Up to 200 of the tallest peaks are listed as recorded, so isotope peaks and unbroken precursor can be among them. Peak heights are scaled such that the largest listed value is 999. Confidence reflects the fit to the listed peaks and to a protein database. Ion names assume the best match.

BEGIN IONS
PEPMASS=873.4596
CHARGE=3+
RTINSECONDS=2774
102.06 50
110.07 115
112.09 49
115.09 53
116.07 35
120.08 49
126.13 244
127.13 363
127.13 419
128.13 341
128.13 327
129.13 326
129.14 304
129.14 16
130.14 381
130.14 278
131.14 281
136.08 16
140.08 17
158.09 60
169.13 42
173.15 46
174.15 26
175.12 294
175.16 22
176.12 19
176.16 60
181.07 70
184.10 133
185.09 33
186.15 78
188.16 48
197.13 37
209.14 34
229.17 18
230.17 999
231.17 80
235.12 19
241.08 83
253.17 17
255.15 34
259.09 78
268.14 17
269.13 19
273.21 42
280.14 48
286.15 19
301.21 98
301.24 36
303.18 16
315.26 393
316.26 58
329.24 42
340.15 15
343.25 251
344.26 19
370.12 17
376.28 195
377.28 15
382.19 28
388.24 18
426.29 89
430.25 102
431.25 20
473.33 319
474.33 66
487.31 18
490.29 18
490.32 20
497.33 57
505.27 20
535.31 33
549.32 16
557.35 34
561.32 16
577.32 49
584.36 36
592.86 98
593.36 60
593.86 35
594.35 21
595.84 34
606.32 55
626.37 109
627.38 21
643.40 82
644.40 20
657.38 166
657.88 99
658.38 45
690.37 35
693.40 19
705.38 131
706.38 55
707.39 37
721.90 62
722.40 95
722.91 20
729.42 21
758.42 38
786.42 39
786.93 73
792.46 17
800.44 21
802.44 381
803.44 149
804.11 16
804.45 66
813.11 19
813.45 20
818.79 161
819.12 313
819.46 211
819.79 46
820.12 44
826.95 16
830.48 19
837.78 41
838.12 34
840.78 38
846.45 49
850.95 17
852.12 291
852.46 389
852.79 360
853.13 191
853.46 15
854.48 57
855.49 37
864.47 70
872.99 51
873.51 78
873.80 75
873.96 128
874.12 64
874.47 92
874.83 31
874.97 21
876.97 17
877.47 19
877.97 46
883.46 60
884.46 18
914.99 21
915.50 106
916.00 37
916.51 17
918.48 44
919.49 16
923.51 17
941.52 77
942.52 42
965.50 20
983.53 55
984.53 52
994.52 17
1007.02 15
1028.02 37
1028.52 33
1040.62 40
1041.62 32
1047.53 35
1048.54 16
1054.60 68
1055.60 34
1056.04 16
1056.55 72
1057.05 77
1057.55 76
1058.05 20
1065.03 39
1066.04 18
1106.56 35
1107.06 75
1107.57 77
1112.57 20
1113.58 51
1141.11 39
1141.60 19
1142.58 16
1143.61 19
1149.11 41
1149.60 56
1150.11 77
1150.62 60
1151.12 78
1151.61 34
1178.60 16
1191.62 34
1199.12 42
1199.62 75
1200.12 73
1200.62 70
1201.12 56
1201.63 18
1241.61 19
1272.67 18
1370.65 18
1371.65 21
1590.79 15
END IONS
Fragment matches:
  175.12 y1
  303.18 y2
  505.27 y4
  606.32 y5
  802.44 y7
  592.86 y10 2+
  657.38 y11 2+
  721.90 y12 2+
  786.42 y13 2+
  850.95 y14 2+
  1065.03 y17 2+
  343.25 b1
  490.29 b2
  561.32 b3
  690.37 b4
  918.48 b5
  1047.53 b6
  1007.02 b14 2+
  158.09 y1-NH3
  286.15 y2-NH3
  941.52 y8-NH3
  1054.60 y9-NH3
  1056.04 y17-H2O 2+
  426.29 b2-CH4SO
  497.33 b3-CH4SO
  626.37 b4-CH4SO
  854.48 b5-CH4SO
  983.53 b6-CH4SO
  1112.57 b7-CH4SO
  1241.61 b8-CH4SO
  1370.65 b9-CH4SO
  315.26 a1
  852.12 prec-CH4SO 3+
  102.06 E immonium
  112.09 R-NH3 immonium
  230.17 tag ion
  126.13 reporter ion
  127.13 reporter ion
  127.13 reporter ion
  128.13 reporter ion
  128.13 reporter ion
  129.13 reporter ion
  129.14 reporter ion
  129.14 reporter ion
  130.14 reporter ion
  130.14 reporter ion
  131.14 reporter ion
  176.12 y1 isotope
  231.17 tag ion isotope
  316.26 a1 isotope
  344.26 b1 isotope
  593.36 y10 2+ isotope
  593.86 y10 2+ 2nd isotope
  627.38 b4-CH4SO isotope
  657.88 y11 2+ isotope
  658.38 y11 2+ 2nd isotope
  722.40 y12 2+ isotope
  722.91 y12 2+ 2nd isotope
  786.93 y13 2+ isotope
  803.44 y7 isotope
  804.45 y7 2nd isotope
  852.46 prec-CH4SO 3+ isotope
  852.79 prec-CH4SO 3+ 2nd isotope
  853.13 prec-CH4SO 3+ 3rd isotope
  855.49 b5-CH4SO isotope
  919.49 b5 isotope
  942.52 y8-NH3 isotope
  984.53 b6-CH4SO isotope
  1048.54 b6 isotope
  1055.60 y9-NH3 isotope
  1371.65 b9-CH4SO isotope
Interpretation: (tmt)-IM(ox)AEK(succ)EEEELLRPVTTTQR
Assignment confidence: 0.90
Modified residues: a TMT 6/10/11-plex tag on the N-terminus, oxidation on M2 and succinylation on K5; Molecular formula: C108[13C]4H189N28[15N]O40S; Theoretical neutral mass: 2617.3472 Da; Backbone bonds with an ion: 14 of 18; Measured neutral mass: 2617.357 Da

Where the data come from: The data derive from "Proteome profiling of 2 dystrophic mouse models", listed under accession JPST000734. Material from Mus musculus was analysed. Sample details: strain: C57BL/6 background; material: tibialis anterior muscle; health: mixed: healthy and Duchenne muscular dystrophy models; time: 80 weeks of age; multiplexed genotypes: wild type, mdx, mdx52 (3 mice each); fraction: IEF fraction 38. The peptides come from proteins digested with trypsin. Acquired on Q Exactive with HCD.